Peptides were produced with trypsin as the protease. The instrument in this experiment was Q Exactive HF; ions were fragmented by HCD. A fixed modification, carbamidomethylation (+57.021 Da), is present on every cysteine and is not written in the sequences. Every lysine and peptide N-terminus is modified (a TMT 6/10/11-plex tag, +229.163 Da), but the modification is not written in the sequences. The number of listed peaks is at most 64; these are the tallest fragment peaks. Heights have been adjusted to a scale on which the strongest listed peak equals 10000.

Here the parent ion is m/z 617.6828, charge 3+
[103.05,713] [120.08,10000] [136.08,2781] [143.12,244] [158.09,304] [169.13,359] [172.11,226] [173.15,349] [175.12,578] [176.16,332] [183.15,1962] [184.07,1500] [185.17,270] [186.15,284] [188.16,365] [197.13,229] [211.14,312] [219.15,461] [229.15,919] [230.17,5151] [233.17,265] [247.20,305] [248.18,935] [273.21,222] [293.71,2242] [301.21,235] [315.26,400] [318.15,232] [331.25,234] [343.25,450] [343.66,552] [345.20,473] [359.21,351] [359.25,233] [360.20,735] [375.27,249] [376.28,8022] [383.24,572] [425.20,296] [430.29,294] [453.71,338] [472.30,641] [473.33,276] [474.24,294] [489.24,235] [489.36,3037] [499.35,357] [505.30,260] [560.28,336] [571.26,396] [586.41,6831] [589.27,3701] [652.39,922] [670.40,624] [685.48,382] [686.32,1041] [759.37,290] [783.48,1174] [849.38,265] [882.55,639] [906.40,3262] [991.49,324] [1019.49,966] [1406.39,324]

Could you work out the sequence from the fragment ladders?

For precursor m/z 617.6828 and charge 3+: neutral mass 1850.027 Da.

y series | from C-terminus | start H2O + H+ (19.018):
y1 376.28: +357.26 = K(+229.16)
y2 489.36: +113.08 = L/I
y3 586.41: +97.05 = P
y4 685.48: +99.07 = V
MH+ - last y ion: 1165.55 = an unread stretch

From a start of one proton (1.007), the b ions read from the N-terminal end:
b1 345.20: +344.19 = D with the terminal +229.16
b2 474.24: +129.04 = E
b3 589.27: +115.03 = D
b4 686.32: +97.05 = P
b5 849.38: +163.06 = Y
b6 906.40: +57.02 = G
b7 1019.49: +113.09 = L/I

The complement of y 685.48 lies 147.07 from b 1019.49: F

The matching sequence is DEDPYGLFVPLK, which has a calculated mass of 1850.023 Da. The steps do not tell L from I, so the letters chosen there are not shown by the ladders.

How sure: 0.99
Peak assignments: {"imm F": 120.08, "imm Y": 136.08, "internal VP-CO": 169.13, "internal PL-CO": 183.15, "internal VP": 197.13, "internal PL": 211.14, "cleaved tag": 230.17, "y3++": 293.71, "internal PYG": 318.15, "b1+": 345.20, "y1-NH3+": 359.25, "y1+": 376.28, "b2+": 474.24, "y2+": 489.36, "b3-H2O+": 571.26, "y3+": 586.41, "b3+": 589.27, "y4+": 685.48, "b4+": 686.32, "b5+": 849.38, "b6+": 906.40, "a7+": 991.49, "b7+": 1019.49}